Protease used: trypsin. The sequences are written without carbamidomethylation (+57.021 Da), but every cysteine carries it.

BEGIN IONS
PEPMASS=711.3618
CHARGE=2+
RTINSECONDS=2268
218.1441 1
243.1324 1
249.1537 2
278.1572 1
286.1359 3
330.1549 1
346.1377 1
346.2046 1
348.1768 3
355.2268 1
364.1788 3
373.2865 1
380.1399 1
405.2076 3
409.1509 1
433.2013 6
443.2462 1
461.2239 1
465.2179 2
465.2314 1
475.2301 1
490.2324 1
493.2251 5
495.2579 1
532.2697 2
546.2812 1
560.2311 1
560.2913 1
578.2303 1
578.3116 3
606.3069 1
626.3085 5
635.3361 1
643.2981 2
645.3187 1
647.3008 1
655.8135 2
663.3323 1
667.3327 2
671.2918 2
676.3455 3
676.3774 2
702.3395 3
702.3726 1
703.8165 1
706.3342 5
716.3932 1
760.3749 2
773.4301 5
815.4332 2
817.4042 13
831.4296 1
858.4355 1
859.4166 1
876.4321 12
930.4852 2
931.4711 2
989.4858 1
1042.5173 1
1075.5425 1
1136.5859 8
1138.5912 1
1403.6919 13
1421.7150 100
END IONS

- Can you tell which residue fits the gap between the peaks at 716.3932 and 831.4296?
  For a gap of 115.0364, the match is aspartate (D), with residue mass 115.0269.

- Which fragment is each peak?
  [(706.3342, "y6"), (876.4321, "y8 +GL"), (495.2579, "y9++ +L"), (1136.5859, "y10 +F"), (626.3085, "y11++ +D"), (286.1359, "b3 +AVD"), (433.2013, "b4 +F"), (546.2812, "b5 +L"), (716.3932, "b7 +GL"), (831.4296, "b8 +D"), (858.4355, "y8-H2O"), (859.4166, "y8-NH3"), (560.2913, "y10-NH3++"), (667.3327, "y12-NH3++"), (405.2076, "a4"), (702.3726, "parent-H2O++"), (1421.7150, "parent")]

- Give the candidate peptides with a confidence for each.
  1) AVDFLGLDKDNSK, 99%

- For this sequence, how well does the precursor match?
  Expected m/z 711.3672; deviation -7.6 ppm.

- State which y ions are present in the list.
  y6, y8, y9, y10 and y11.

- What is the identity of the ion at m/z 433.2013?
  The ion b4 accounts for m/z 433.2013: the first 4 residues (AVDF), charge 1+.